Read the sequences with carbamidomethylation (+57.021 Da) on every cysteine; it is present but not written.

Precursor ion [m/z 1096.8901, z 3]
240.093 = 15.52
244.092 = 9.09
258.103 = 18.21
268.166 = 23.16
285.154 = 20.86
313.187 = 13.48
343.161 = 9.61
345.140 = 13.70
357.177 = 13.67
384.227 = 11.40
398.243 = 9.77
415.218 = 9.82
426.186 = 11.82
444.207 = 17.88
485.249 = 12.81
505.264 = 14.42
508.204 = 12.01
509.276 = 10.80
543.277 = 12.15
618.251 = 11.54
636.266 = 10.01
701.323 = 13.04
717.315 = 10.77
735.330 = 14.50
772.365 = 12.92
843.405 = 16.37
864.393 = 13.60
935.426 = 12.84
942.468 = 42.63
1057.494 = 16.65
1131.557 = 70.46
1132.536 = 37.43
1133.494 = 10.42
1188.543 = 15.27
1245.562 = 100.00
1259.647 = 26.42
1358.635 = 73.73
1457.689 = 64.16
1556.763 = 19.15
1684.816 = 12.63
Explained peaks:
  505.26 y4
  864.39 y7
  935.43 y8
  1131.56 y10
  1259.65 y11
  1684.82 y14
  415.22 b4
  543.28 b5
  268.17 b3-H2O
  285.15 internal ANV
  313.19 internal QIA
  357.18 internal VEQ
  384.23 internal ANVV
  444.21 internal SVEQ
Leading candidate: VSVEQIANVVLYSSDYYVKPVASE[+14.0157]ETQEK
Estimated probability: 20%
Alternative assignments: VSVEQIANVVLYSSDYYVKPVASEE[+14.0157]TQEK - 20%; another sequence or form - 60%
Localization is not certain.
Observed mass: 3287.648 Da

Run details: Sample organism: Mus musculus. The study asks how diabetes changes the retinal proteome and O-glycoproteome in mice. Retinas from streptozotocin-induced diabetic and vehicle-treated control mice were taken 12 weeks after injection and analysed by global GeLC-MS/MS proteomics, with a separate O-glycan enriched workflow. The sample: strain: C57BL/6J; material: retina; extract: global proteome (no glycan enrichment). Cleavage enzyme: trypsin. Instrument: LTQ Orbitrap Velos, HCD.